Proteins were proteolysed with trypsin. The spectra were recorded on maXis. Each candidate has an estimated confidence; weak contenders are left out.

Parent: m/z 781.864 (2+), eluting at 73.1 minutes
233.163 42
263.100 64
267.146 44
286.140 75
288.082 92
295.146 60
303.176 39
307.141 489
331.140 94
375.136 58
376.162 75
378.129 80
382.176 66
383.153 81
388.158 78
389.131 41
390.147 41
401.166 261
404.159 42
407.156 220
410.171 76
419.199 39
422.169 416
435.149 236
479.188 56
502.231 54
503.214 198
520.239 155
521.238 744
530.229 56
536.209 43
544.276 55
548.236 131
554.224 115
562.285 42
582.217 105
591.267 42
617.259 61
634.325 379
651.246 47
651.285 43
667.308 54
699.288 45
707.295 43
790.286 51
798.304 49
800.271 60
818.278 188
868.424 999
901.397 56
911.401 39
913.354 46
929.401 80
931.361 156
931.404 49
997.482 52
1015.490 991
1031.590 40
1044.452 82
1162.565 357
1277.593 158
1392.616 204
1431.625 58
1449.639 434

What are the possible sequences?
- IGDDFFSFIVDC(cam)K [0.99]

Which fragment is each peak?
y2+ 307.141
y3+ 422.169
y4+ 521.238
y5+ 634.325
y7+ 868.424
y8+ 1015.490
y9+ 1162.565
y10+ 1277.593
y11+ 1392.616
y12+ 1449.639
b3+ 286.140
b4+ 401.166
b5+ 548.236
b8+ 929.401
y3-H2O+ 404.159
y8-H2O+ 997.482
y12-H2O+ 1431.625
b4-H2O+ 383.153
b5-H2O+ 530.229
b8-H2O+ 911.401
a5+ 520.239
int GDD 288.082
int FF 295.146
int VDC(cam) 375.136
int DDF 378.129
int FFS 382.176
int DFF 410.171
int GDDF 435.149